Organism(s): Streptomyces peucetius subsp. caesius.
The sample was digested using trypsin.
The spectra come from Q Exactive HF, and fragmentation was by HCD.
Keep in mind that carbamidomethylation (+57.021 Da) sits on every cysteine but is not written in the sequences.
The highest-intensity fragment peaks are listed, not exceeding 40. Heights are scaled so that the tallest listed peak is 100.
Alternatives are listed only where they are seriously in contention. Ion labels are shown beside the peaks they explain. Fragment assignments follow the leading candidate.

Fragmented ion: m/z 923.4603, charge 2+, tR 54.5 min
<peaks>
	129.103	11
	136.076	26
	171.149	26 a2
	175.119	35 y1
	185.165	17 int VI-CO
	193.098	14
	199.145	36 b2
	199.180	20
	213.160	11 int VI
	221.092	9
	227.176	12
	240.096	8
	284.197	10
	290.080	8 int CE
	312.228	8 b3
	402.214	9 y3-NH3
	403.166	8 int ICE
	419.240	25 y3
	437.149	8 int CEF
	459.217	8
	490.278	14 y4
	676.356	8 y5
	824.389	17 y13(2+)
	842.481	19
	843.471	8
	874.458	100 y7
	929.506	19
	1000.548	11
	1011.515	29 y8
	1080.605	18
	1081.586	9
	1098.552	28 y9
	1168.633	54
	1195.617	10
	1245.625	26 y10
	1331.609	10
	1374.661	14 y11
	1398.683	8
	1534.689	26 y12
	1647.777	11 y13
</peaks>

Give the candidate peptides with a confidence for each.
VVICEFSHPTWAPFR, probability 0.99

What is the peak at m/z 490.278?
m/z 490.278 is due to y4, that is, the last 4 residues (APFR), charge 1+.

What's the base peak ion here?
m/z 874.458 represents y7, namely the last 7 residues (PTWAPFR), charge 1+.

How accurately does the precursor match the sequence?
Since the calculated m/z is 923.4589, the error works out to +1.5 ppm.